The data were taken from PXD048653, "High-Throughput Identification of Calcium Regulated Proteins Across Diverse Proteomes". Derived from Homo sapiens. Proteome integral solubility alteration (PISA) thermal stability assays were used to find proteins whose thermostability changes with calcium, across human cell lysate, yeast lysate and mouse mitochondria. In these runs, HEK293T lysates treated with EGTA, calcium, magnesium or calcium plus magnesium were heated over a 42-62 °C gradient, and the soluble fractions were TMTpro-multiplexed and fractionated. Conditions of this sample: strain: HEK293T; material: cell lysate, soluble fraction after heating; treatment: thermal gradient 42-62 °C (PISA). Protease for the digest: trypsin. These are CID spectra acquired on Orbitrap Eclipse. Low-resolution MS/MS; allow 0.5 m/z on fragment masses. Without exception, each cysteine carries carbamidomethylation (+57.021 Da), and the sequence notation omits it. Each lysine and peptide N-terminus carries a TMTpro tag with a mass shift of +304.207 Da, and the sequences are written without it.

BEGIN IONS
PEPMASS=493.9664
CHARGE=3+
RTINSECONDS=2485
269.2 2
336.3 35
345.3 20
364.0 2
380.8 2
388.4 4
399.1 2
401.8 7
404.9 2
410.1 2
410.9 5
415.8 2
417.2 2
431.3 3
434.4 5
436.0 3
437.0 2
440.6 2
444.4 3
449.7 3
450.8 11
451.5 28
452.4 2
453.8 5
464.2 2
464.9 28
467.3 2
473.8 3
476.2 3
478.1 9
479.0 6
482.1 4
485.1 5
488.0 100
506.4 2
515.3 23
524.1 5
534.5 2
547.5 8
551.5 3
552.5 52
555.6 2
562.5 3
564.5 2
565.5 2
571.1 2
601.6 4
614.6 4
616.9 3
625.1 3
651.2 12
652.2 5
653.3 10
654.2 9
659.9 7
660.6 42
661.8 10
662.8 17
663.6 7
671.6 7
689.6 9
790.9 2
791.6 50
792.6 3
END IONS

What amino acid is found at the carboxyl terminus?
K (lysine).

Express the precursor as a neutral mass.
That works out to 1478.877 Da: (m/z − 1.00728) × 3.

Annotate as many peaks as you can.
- y1 +K, 451.5
- y2 +T, 552.5
- y3 +H, 689.6
- y3^2+, 345.3
- y4^2+ +M, 410.9
- b1 +E, 434.4
- b2 +I, 547.5
- b3 +L, 660.6
- b4 +M, 791.6
- b5^2+ +H, 464.9
- y2-H2O, 534.5
- y3-H2O, 671.6
- parent-H2O^3+, 488.0
- y1 M+1, 452.4
- b4 M+1, 792.6

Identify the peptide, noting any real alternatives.
EILMHTK
How sure: secure, 99%
Competing matches: none in contention

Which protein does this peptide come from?
DNA polymerase alpha catalytic subunit (POLA1, P09884), residues 982 to 988.

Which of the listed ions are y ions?
y1, y2, y3 and y4.

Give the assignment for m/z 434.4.
Assignment for m/z 434.4: b1, i.e. the first residue (E), charge 1+.